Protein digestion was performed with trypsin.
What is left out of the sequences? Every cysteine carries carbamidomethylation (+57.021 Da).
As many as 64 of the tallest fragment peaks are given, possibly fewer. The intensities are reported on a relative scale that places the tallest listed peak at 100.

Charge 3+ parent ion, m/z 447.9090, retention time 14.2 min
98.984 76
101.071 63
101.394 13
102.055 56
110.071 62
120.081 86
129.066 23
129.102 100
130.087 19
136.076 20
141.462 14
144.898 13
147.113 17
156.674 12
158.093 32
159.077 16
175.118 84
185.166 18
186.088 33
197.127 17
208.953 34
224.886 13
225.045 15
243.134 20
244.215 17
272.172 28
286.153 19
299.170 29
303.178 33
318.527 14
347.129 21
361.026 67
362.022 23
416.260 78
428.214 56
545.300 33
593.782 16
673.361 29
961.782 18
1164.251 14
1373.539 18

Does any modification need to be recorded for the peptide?
No reportable modification.

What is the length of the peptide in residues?
Number of residues: 11.

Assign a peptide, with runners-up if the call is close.
NALELQQEIQR
Conf.: firm

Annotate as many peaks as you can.
175.12  y1
416.26  y3
101.07  Q immonium
102.06  E immonium
428.21  b4
545.30  y4
186.09  b2
303.18  y2
158.09  a2
299.17  b3
673.36  y5
286.15  y2-NH3

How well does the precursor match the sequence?
m/z (calc) = 447.9089; error = +0.3 ppm.

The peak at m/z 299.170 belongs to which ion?
m/z 299.170 = b3; the first 3 residues (NAL), charge 1+.

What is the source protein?
DNA polymerase I (polA, A0A438PY40, Helicobacter pylori), residues 861 to 871.

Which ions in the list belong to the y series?
y1, y2, y3, y4 and y5.